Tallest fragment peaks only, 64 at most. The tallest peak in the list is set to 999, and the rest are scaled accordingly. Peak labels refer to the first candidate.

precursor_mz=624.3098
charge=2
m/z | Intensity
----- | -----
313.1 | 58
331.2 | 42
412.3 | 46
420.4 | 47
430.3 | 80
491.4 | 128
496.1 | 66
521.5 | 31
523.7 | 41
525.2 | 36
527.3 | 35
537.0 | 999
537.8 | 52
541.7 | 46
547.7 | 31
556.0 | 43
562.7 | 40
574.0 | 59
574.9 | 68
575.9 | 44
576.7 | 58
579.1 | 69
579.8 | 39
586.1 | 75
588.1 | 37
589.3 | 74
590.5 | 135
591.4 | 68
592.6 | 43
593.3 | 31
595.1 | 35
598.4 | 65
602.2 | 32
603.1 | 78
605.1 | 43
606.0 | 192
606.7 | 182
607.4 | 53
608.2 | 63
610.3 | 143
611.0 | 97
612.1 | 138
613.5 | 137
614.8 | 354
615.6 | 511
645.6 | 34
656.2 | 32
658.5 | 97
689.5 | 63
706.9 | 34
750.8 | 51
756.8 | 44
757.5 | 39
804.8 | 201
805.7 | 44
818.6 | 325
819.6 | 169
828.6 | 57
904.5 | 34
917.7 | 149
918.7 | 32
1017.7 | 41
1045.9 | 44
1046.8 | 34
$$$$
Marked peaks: 420.4 [y4] | 491.4 [y5] | 590.5 [y6] | 689.5 [y7] | 818.6 [y8] | 917.7 [y9] | 430.3 [b5] | 658.5 [b7] | 828.6 [b9] | 412.3 [b5-H2O] | 615.6 [p-H2O^2] | 591.4 [y6 isotope] | 819.6 [y8 isotope] | 918.7 [y9 isotope]
First choice: SDGAVEVVATDGK
Confidence in the match: 0.99
Calculated monoisotopic mass: 1246.6041 Da | Mass error: +0.8 ppm | Bonds covered: 6 of 12 | Taxon: Selaginella moellendorffii | Neutral mass: 1246.605 Da | Stretches of unproven order: S1-A4, T10-K13

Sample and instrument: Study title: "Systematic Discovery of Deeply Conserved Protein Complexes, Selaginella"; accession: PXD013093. Sample organism: Selaginella moellendorffii. Sample details: run type: fraction series; material: green tissue; extract: native protein extract, size exclusion chromatography; fraction: SEC fraction 03. Enzyme used for proteolysis: trypsin. MS used: Orbitrap Fusion Lumos. MS2 resolution: low (0.5 m/z tolerance).